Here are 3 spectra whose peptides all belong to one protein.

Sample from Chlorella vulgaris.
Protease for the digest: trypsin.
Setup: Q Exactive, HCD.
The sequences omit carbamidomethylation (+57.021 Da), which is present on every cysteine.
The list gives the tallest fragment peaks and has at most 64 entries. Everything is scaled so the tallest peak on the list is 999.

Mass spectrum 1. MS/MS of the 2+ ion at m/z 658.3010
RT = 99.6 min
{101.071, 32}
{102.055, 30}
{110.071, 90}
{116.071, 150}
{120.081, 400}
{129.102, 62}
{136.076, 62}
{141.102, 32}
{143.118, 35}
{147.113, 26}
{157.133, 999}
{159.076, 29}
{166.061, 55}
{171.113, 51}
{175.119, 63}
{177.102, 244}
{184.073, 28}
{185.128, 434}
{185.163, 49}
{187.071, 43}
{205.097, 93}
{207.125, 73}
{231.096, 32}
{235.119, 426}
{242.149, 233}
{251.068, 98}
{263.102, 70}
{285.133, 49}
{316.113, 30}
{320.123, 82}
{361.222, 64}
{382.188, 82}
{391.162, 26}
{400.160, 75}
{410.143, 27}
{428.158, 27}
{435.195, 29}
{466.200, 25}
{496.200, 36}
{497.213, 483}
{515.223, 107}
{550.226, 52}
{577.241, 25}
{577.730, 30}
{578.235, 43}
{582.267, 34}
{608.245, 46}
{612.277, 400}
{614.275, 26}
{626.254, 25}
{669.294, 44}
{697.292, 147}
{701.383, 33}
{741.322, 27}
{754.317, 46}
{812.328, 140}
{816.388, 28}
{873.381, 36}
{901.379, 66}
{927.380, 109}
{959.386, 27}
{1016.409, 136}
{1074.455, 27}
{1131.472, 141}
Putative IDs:
  ALGFDAEPHFDP, 0.99
Fragment matches:
m/z 157.133: a2
m/z 497.213: y4-18
m/z 185.128: b2
m/z 235.119: PH internal
m/z 612.277: y5
m/z 120.081: Imm-F
m/z 177.102: GF-28 internal
m/z 242.149: b3
m/z 116.071: y1
m/z 1131.472: y10
m/z 927.380: y8
m/z 515.223: y4
m/z 205.097: GF internal
m/z 110.071: Imm-H
m/z 382.188: PHF internal
m/z 320.123: GFD internal
m/z 400.160: HFD internal
m/z 207.125: PH-28 internal
m/z 263.102: FD internal
m/z 171.113: LG internal
m/z 285.133: HF internal
m/z 187.071: DA internal
m/z 143.118: LG-28 internal
m/z 231.096: y2
m/z 102.055: Imm-E
m/z 316.113: DAE internal
m/z 159.076: DA-28 internal
m/z 435.195: AEPH internal
m/z 1074.455: y9
m/z 741.322: y6
m/z 391.162: GFDA internal

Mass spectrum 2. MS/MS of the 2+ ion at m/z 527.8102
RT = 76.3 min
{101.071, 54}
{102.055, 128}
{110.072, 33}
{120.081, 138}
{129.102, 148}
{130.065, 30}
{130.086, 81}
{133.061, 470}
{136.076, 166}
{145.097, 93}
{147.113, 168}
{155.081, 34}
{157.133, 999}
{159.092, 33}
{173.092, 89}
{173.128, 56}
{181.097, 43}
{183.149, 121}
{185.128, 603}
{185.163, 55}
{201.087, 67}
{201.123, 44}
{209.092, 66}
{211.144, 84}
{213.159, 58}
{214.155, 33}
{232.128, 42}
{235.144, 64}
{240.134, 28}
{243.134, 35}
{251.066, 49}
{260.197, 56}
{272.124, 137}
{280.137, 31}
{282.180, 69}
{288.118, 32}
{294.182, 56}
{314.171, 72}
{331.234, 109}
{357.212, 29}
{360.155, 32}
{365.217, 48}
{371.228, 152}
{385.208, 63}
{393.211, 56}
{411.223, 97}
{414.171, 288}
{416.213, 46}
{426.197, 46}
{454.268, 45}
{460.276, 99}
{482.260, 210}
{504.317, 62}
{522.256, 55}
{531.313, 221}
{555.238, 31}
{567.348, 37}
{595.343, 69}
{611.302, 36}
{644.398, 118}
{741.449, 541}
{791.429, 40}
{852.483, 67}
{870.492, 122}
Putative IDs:
  ALEPLAEAIK, 0.99
Fragment matches:
m/z 157.133: a2
m/z 185.128: b2
m/z 741.449: y7
m/z 531.313: y5
m/z 482.260: PLAEA internal
m/z 147.113: y1
m/z 371.228: y7^2
m/z 129.102: y1-18
m/z 272.124: AEA internal
m/z 102.055: Imm-E
m/z 870.492: y8
m/z 183.149: PL-28 internal
m/z 644.398: y6
m/z 331.234: y3
m/z 460.276: y4
m/z 411.223: b4
m/z 173.092: AE-28 internal
m/z 211.144: PL internal
m/z 130.086: y1-17
m/z 314.171: b3
m/z 595.343: b6
m/z 282.180: PLA internal
m/z 201.087: AE internal
m/z 852.483: y8-18
m/z 385.208: LAEA internal
m/z 260.197: y2
m/z 393.211: b4-18
m/z 567.348: a6
m/z 243.134: LE internal

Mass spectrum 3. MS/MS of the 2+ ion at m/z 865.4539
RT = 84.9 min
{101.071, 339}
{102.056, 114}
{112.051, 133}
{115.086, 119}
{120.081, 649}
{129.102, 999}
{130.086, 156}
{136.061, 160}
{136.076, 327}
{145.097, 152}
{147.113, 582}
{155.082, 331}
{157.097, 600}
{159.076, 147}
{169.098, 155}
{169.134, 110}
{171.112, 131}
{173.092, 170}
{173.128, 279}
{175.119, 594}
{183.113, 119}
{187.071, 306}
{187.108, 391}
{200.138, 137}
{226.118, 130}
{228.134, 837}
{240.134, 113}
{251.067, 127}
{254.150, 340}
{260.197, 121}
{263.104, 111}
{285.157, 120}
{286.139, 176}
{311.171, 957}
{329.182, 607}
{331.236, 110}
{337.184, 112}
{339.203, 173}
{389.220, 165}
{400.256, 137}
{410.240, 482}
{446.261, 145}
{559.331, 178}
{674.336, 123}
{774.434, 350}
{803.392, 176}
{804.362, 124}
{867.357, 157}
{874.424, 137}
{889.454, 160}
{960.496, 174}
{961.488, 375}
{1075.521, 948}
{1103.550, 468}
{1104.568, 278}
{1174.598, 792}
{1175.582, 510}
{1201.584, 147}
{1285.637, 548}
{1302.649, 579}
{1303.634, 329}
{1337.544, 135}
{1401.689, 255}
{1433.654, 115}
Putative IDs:
  GVATVQVDADSQIDALK, 0.99
Fragment matches:
m/z 129.102: a2
m/z 311.171: b4-18
m/z 1075.521: y10
m/z 228.134: b3
m/z 1174.598: y11
m/z 329.182: b4
m/z 157.097: b2
m/z 147.113: y1
m/z 1302.649: y12
m/z 1285.637: y12-17
m/z 410.240: b5-18
m/z 774.434: y7
m/z 101.071: Imm-Q
m/z 155.082: AT-18 internal
m/z 187.071: DA internal
m/z 286.139: VDA internal
m/z 960.496: y9
m/z 173.092: AT internal
m/z 889.454: y8
m/z 130.086: y1-17
m/z 145.097: AT-28 internal
m/z 159.076: DA-28 internal
m/z 446.261: y4
m/z 200.138: a3
m/z 171.112: VA internal
m/z 260.197: y2
m/z 331.236: y3

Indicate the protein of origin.
HMA domain-containing protein (D9Q98_008844, A0A9D4YU47).

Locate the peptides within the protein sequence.
GVATVQVDADSQIDALK (146-162), ALEPLAEAIK (163-172), ALGFDAEPHFDP (173-184).

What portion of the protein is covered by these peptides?
The peptides cover 39 of the 184 residues, i.e. 21%.